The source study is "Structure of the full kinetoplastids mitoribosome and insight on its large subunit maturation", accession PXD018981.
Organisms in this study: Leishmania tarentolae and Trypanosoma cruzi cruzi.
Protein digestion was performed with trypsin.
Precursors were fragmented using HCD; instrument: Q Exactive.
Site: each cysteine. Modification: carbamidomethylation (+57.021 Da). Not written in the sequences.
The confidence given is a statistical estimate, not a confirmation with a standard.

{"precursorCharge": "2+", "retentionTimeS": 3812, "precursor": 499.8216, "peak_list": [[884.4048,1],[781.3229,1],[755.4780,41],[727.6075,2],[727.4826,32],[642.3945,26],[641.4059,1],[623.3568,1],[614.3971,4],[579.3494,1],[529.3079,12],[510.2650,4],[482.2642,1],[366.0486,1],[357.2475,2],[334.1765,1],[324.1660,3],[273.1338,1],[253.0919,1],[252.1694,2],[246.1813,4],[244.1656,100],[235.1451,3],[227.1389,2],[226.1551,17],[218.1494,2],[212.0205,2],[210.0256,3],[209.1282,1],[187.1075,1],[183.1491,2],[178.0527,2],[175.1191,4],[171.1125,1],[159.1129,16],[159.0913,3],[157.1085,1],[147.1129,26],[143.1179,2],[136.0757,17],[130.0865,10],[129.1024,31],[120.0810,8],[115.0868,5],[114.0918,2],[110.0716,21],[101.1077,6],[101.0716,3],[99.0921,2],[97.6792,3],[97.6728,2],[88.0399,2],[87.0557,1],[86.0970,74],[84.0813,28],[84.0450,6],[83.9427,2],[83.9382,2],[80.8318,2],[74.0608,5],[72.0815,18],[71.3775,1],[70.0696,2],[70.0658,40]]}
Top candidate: RLSTALIPK
Chance of being right: 99%
Theoretical neutral mass: 997.6284 Da; Error: +0.2 ppm; Backbone bonds with an ion: 4 of 8; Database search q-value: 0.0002; Protein match: Mitochondrial RNA binding complex 1 subunit (LtaPh_1615700, A0A640KEJ1); Position in protein: 558-566; Measured neutral mass: 997.629 Da; Order taken from the database: R1-A5
Annotated peaks: y2 (244.1656), imm L/I (86.0970), b7 (755.4780), imm P (70.0658), a7 (727.4826), y1-H2O (129.1024), imm K-NH3 (84.0813), y1 (147.1129), b6 (642.3945), y2-H2O (226.1551), b5 (529.3079), y1-NH3 (130.0865), imm K (101.1077), imm T (74.0608), a6 (614.3971), y2-NH3 (227.1389), y3 (357.2475)